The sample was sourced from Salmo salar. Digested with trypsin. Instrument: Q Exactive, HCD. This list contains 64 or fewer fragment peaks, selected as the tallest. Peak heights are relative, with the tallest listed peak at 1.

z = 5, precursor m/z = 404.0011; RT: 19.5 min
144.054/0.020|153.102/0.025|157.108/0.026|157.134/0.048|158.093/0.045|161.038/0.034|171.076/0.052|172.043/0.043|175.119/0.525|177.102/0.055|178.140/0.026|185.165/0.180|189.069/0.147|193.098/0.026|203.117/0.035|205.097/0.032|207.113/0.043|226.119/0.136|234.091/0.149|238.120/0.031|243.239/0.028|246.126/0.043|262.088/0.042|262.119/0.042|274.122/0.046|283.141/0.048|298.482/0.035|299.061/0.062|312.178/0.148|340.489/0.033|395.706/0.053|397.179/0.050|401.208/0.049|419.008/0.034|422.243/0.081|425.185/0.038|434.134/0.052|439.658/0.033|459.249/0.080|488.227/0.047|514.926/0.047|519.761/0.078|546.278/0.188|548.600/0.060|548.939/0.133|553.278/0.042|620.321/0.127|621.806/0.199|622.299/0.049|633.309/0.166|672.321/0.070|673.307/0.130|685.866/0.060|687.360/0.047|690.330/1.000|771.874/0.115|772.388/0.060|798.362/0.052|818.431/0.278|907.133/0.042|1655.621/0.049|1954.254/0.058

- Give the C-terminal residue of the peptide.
  R, that is, arginine.

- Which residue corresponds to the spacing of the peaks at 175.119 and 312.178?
  The gap comes to 137.059. The residue that fits is histidine (H), residue mass 137.059.

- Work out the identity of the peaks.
  y1 +R at 175.119, y2 +H at 312.178, y3 +F at 459.249, y4 +S at 546.278, y5 +S at 633.309, y6 +G at 690.330, y7 +K at 818.431, y9^2 +GY at 519.761, y11^2 +GF at 621.806, y14^2 +GDK at 771.874, y14^3 at 514.926, y15^3 +T at 548.600, y1-H2O at 157.108, y1-NH3 at 158.093, y6-H2O at 672.321, y6-NH3 at 673.307, y7-NH3^2 at 401.208, a2 at 185.165, internal GF-CO at 177.102, internal GF at 205.097, internal LC(cam)-CO at 246.126, internal GFG at 262.119, internal LC(cam) at 274.122, internal GFGY at 425.185, internal C(cam)TGD at 434.134

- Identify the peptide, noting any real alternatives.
  - VLC(cam)TGDKGFGYKGSSFHR (prob. 0.99)

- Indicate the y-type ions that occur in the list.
  y1, y2, y3, y4, y5, y6, y7, y9, y11, y14 and y15.

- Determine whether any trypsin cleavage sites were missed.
  2, after K7 and K12.